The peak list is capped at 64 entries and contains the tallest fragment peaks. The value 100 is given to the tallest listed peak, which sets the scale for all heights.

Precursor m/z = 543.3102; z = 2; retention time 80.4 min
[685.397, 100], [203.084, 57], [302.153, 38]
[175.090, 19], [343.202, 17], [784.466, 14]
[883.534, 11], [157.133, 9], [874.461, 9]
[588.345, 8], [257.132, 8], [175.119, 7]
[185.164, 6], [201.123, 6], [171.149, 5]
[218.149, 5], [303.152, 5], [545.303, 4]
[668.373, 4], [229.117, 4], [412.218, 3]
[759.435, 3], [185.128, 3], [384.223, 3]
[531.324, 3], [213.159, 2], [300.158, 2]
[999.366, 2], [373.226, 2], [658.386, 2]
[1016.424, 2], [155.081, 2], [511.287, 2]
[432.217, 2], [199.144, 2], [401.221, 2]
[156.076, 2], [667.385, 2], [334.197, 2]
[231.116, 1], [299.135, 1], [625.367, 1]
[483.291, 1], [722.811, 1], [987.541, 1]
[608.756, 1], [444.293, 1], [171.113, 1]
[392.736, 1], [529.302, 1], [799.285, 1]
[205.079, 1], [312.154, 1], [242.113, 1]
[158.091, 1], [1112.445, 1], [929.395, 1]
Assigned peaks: 155.081 internal PG, 158.091 y1-NH3, 171.113 internal GL, 171.149 internal VV-CO, 175.090 a2, 175.119 y1, 185.164 internal LV-CO, 199.144 internal VV, 203.084 b2, 213.159 internal LV, 231.116 internal MV, 242.113 internal PGS, 299.135 internal PGSG, 302.153 b3, 334.197 y7-H2O++, 343.202 y7++, 373.226 a4, 384.223 y8-NH3++, 392.736 y8++, 401.221 b4, 412.218 internal PGSGL, 444.293 y4, 511.287 internal PGSGLV, 531.324 y5, 588.345 y6, 667.385 y7-H2O, 668.373 y7-NH3, 685.397 y7, 784.466 y8, 883.534 y9
Proposed peptides: {"AMVVPGSGLVR": 0.99}
Mods: none | Calculated mass: 1084.6063 Da | Protein match: 3-isopropylmalate dehydratase large subunit (leuC, Q5LX06) | Position in protein: 375-385 | Residues the ladder does not order: A1-M2, G8-V10

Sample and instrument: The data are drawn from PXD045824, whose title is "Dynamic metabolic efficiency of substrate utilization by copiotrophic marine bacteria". Species listed for the study: Alteromonas macleodii and Ruegeria pomeroyi DSS-3. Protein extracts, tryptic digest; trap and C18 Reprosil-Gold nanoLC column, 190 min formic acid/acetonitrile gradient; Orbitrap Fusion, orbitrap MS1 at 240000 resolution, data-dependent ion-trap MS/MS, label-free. The sample: strain: DSS-3; material: cells; medium: acetate. Proteolytic enzyme: trypsin. Which instrument? Orbitrap Fusion.